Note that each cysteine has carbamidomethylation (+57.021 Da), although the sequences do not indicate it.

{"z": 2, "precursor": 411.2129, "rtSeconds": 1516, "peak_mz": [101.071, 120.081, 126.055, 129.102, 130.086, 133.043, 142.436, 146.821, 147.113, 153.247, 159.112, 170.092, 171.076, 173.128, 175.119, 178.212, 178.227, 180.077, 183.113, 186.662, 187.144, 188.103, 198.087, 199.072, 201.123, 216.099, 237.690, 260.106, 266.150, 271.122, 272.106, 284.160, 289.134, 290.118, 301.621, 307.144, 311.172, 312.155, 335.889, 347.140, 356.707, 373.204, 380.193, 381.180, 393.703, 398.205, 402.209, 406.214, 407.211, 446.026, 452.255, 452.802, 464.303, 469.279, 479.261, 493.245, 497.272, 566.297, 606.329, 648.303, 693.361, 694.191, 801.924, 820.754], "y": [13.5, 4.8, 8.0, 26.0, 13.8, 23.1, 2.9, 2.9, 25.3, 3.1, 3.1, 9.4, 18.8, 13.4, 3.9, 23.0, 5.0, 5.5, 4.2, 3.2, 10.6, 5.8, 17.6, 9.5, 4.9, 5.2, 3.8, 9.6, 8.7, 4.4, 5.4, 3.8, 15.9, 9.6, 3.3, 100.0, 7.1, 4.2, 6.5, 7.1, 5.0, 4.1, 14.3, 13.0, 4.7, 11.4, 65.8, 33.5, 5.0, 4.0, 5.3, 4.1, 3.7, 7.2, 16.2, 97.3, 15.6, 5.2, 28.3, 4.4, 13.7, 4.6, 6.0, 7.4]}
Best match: QSLSVCK
Probability: 0.99
Mods: only the fixed ones | Molecular formula: C33H60N10O12S | Mass error: -0.1 ppm | Intensity explained: 70% | Cleavages seen: 6 of 6 | Source protein: Apolipoprotein B-100 (APOB, F7CEU1) | Protein positions: 957-963 | Order not shown by the fragments: none
Ion assignments:
101.071,a_1
129.102,y_1-18
130.086,y_1-17
133.043,imm(C(cam))
147.113,y_1
173.128,internal SL-28
183.113,internal SL-18
188.103,a_2
198.087,b_2-18
199.072,b_2-17
201.123,internal SL
216.099,b_2
260.106,internal VC
289.134,y_2-18
290.118,y_2-17
307.144,y_2
311.172,b_3-18
312.155,b_3-17
347.140,internal SVC
398.205,b_4-18
402.209,parent-18(2+)
406.214,y_3
493.245,y_4
497.272,b_5-18
606.329,y_5
693.361,y_6

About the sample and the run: Species sampled: Macaca mulatta. Recorded for this sample: material: depleted plasma; health: cortical injury of primary motor cortex; time: 14 days after injury (before second infusion). Proteolysis: trypsin. Mass spectrometer: Orbitrap Fusion Lumos. Fragmentation method: HCD.